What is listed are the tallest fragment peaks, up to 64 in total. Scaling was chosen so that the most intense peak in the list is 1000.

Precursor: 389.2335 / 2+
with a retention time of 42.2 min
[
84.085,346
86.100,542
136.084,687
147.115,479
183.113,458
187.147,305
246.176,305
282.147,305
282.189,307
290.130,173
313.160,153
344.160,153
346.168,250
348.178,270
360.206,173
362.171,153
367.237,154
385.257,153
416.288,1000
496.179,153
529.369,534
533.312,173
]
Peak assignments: y1 147.115 | b3-H2O 344.160 | b3 362.171 | y4 416.288 | y5 529.369
Suggested sequence: M(+15.99)TIGLVK
ID confidence: 0.90
Elemental formula: C34H64N8O10S
Backbone bonds with an ion: 3 of 6
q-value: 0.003
Precursor neutral mass: 776.452 Da
Order not shown by the fragments: M1-T2, G4-V6

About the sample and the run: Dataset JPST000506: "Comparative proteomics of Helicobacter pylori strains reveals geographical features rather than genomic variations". Digestion: trypsin.